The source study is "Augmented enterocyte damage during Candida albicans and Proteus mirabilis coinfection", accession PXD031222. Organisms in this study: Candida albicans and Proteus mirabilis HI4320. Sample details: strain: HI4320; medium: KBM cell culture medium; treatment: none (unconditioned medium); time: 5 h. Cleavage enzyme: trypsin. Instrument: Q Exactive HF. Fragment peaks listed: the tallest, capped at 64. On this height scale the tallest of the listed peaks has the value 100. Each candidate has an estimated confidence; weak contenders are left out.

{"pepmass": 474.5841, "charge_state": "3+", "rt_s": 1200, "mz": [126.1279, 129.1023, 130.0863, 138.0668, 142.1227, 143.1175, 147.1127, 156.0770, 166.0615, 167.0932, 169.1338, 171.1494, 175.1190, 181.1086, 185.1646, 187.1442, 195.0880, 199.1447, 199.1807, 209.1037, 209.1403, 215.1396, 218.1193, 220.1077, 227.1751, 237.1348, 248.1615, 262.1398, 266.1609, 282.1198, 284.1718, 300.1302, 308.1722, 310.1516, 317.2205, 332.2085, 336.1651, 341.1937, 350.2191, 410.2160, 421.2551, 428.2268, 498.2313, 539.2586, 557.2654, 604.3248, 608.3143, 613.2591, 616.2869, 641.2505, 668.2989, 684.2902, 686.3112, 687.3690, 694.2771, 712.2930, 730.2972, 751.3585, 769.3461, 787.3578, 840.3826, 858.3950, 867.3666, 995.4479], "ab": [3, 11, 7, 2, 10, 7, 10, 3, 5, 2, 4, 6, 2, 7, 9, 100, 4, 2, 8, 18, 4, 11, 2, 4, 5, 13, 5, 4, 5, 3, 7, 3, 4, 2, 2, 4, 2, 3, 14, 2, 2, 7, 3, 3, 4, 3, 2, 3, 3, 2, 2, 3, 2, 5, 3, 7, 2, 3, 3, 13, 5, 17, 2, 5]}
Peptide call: TLIVHATEESGHK (0.99)
Calculated monoisotopic mass: 1420.7310 Da
Intensity explained: 73%
Bonds covered: 10 of 12
Protein: Proline--tRNA ligase (proS, B4F249)
Organism: Proteus mirabilis
Observed mass: 1420.730 Da
Stretches of unproven order: T1-L2, I3-V4
Ion assignments: a2 = 187.14, internal HA = 209.10, y8 = 858.40, internal IVH = 350.22, y7 = 787.36, internal VH = 237.13, b2 = 215.14, y1-H2O = 129.10, y1 = 147.11, internal LI-CO = 199.18, y4 = 428.23, y1-NH3 = 130.09, internal HA-CO = 181.11, y2 = 284.17, y8-H2O = 840.38, y9 = 995.45, y2-H2O = 266.16, internal LI = 227.18, y5 = 557.27, internal VHA = 308.17, internal GH = 195.09, internal VH-CO = 209.14, y9 2+ = 498.23, y7-H2O = 769.35, y3 = 341.19, y5-H2O = 539.26, internal SGH = 282.12, internal IVHA = 421.26, y6 = 686.31, y4-H2O = 410.22, y6-H2O = 668.30, internal GH-CO = 167.09, internal HAT = 310.15